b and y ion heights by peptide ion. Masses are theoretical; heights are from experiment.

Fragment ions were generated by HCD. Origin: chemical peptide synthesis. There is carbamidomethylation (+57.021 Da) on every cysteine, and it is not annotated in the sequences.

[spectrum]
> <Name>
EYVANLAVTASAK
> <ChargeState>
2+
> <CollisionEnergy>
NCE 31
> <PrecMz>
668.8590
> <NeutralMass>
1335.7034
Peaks
[293.113, 999] [b2], [647.372, 959] [y7], [945.536, 869] [y10], [874.499, 609] [y9], [477.267, 450] [y5]
[576.335, 440] [y6], [760.456, 400] [y8], [1044.605, 360] [y11], [392.182, 230] [b3], [305.182, 190] [y3]
[376.219, 170] [y4], [147.113, 90] [y1], [218.150, 70] [y2], [463.219, 60] [b4], [690.346, 40] [b6]
[380.732, 10] [y8++], [577.262, 10] [b5]

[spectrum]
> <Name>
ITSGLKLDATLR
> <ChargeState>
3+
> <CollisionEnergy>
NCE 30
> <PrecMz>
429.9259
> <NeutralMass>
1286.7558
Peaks
[537.319, 999] [y10++], [587.843, 969] [y11++], [688.399, 639] [y6], [575.315, 380] [y5], [408.751, 270] [y7++]
[460.288, 270] [y4], [816.494, 270] [y7], [215.139, 220] [b2], [493.803, 200] [y9++], [465.293, 90] [y8++]
[175.119, 70] [y1], [359.193, 50] [b4], [389.251, 50] [y3], [986.599, 50] [y9], [600.372, 40] [b6]
[288.203, 30] [y2], [929.578, 20] [y8]

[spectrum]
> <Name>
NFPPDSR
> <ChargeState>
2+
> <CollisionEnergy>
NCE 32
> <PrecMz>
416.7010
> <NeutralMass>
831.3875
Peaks
[571.283, 999] [y5], [262.151, 739] [y2], [474.231, 629] [y4], [286.145, 549] [y5++], [175.119, 290] [y1]
[377.178, 100] [y3], [237.619, 90] [y4++], [262.119, 60] [b2], [359.171, 30] [b3], [359.680, 20] [y6++]
[718.352, 10] [y6]

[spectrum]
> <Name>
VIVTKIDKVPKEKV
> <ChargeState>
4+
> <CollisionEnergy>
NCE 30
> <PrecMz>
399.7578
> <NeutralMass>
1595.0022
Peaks
[600.372, 999] [y5], [642.898, 769] [y11++], [300.689, 490] [y5++], [461.957, 410] [y12+++], [213.160, 390] [b2]
[592.374, 360] [y10++], [428.934, 270] [y11+++], [528.327, 210] [y9++], [246.181, 160] [y2], [699.440, 160] [y6]
[499.652, 140] [y13+++], [692.432, 130] [y12++], [118.086, 120] [y1], [942.562, 110] [y8], [1055.646, 110] [y9]
[375.224, 100] [y3], [350.224, 60] [y6++], [414.271, 60] [y7++], [471.785, 60] [y8++], [503.319, 60] [y4]
[395.252, 40] [y10+++], [449.292, 40] [b8++], [827.535, 40] [y7], [897.577, 40] [b8]

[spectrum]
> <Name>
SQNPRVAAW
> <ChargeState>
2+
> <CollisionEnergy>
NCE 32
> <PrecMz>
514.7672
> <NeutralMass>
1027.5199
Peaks
[813.437, 999] [y7], [699.394, 839] [y6], [216.098, 509] [b2], [824.437, 450] [b8], [205.097, 370] [y1]
[753.400, 210] [b7], [276.134, 160] [y2], [330.141, 60] [b3], [682.363, 60] [b6], [583.295, 40] [b5]
[602.341, 40] [y5]

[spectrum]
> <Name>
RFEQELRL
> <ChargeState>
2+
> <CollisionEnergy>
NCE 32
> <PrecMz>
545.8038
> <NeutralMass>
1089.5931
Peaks
[690.321, 999] [b5], [401.287, 759] [y3], [480.257, 549] [b7++], [288.203, 360] [y2], [934.499, 340] [y7]
[803.405, 330] [b6], [132.102, 290] [y1], [561.278, 240] [b4], [658.388, 230] [y5], [787.431, 150] [y6]